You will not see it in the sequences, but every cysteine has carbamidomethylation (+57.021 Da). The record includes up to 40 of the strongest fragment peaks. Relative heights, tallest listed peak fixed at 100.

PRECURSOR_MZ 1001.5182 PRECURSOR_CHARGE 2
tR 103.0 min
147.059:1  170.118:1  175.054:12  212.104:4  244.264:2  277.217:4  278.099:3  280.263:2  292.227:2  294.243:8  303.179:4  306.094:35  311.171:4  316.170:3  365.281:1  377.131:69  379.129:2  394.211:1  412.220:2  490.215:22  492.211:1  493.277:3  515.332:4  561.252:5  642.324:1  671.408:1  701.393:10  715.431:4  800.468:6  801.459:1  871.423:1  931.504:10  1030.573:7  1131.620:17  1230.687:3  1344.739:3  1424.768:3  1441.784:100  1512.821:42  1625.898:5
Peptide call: [Carbamyl]-MMAIAPNVTVMVGELVGAR
Reliability: 0.99
Precursor error: +0.4 ppm
Share of listed intensity explained: 91%
Protein: Nucleolar protein 58 (NOP58, Q9Y2X3)
Annotation: 147.059 a1; 175.054 b1; 212.104 int PN; 278.099 a2; 303.179 y3; 306.094 b2; 311.171 int PNV; 316.170 int MAI; 377.131 b3; 412.220 int PNVT; 490.215 b4; 515.332 y5; 561.252 b5; 642.324 int PNVTVM; 701.393 y7; 800.468 y8; 871.423 b8; 931.504 y9; 1030.573 y10; 1131.620 y11; 1230.687 y12; 1344.739 y13; 1424.768 y14-NH3; 1441.784 y14; 1512.821 y15; 1625.898 y16

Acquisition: Taxon: Homo sapiens. Experimental condition: strain: U2OS; treatment: hydroxyurea; time: 2 h; extract: His10-SUMO-2 conjugate purification (denaturing). Proteins were subjected to digestion with trypsin. Frag. method: HCD.